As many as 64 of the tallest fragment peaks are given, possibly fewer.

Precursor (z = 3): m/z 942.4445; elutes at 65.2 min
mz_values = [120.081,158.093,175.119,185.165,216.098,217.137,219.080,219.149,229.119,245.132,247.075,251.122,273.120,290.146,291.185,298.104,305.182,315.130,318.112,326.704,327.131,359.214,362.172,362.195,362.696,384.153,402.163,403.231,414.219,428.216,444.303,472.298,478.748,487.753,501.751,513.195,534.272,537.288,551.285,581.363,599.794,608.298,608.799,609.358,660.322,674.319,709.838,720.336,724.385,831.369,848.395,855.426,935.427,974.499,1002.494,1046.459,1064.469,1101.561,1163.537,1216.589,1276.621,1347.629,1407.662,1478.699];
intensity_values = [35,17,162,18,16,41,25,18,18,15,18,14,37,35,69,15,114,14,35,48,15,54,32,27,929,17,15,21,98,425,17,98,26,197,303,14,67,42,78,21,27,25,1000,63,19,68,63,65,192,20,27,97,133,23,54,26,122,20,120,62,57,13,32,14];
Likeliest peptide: [TMT6plex]-ELHDMFVDMAMLVESQGEMIDR
Match confidence: 99%
Modifications: a TMT 6/10/11-plex tag on the N-terminus
Precursor mass error: +0.3 ppm
Explained intensity: 88%
Backbone bonds with an ion: 20 of 21
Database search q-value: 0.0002
Residues the ladder does not order: G17-E18
Assignments: 120.081 is immonium F; 158.093 is y1-NH3; 175.119 is y1; 216.098 is internal SQ; 217.137 is internal ML-CO; 219.080 is internal DM-CO; 229.119 is internal VE; 245.132 is internal ML; 247.075 is internal DM; 273.120 is y2-NH3; 290.146 is y2; 305.182 is b3²⁺; 315.130 is internal QGE; 318.112 is internal DMA; 359.214 is b1; 362.172 is internal FVD; 362.696 is b4²⁺; 402.163 is internal ESQG; 403.231 is y3; 428.216 is b5²⁺; 444.303 is a2; 472.298 is b2; 501.751 is b6²⁺; 534.272 is y4; 551.285 is b7²⁺; 581.363 is a3; 599.794 is b8-H2O²⁺; 608.799 is b8²⁺; 609.358 is b3; 674.319 is b9²⁺; 709.838 is b10²⁺; 720.336 is y6; 724.385 is b4; 831.369 is y7-NH3; 848.395 is y7; 855.426 is b5; 935.427 is y8; 974.499 is a6; 1002.494 is b6; 1046.459 is y9-H2O; 1064.469 is y9; 1101.561 is b7; 1163.537 is y10; 1216.589 is b8; 1276.621 is y11; 1347.629 is b9; 1407.662 is y12; 1478.699 is y13

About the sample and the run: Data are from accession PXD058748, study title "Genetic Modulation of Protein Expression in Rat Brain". Species sampled: Rattus norvegicus. Sample conditions: material: whole brain. The sample was digested using trypsin. Instrument and fragmentation method: Orbitrap Fusion, HCD.